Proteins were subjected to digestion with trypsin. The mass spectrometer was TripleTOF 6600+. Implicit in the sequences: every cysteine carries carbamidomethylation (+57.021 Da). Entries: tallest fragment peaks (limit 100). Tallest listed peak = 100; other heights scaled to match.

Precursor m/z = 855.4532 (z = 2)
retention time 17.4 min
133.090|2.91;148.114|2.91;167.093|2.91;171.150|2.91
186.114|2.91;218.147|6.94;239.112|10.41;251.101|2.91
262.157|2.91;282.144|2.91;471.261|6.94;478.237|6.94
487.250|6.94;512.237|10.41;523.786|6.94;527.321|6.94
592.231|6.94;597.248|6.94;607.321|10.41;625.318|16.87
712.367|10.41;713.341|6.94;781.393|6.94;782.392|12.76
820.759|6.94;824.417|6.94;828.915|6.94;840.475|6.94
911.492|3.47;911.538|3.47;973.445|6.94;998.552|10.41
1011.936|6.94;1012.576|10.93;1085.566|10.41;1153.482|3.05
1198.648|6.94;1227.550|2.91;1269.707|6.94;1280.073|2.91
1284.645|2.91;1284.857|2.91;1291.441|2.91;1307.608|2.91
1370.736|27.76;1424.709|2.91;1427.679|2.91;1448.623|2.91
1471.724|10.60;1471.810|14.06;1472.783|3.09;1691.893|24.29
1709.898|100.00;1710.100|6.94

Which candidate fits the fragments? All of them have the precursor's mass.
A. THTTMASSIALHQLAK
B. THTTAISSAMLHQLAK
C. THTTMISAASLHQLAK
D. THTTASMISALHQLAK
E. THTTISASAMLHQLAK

B
The matched b and y ions number 6 for A, 12 for B, 6 for C, 8 for D and 9 for E.

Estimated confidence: near certain, 99%
Interpreted peaks:
218.147 y2
840.475 y7
911.492 y8
998.552 y9
1085.566 y10
1198.648 y11
1269.707 y12
1370.736 y13
1471.810 y14
239.112 b2
512.237 b5
625.318 b6
712.367 b7
782.392 b15²⁺
607.321 b6-H2O
781.393 b8-H2O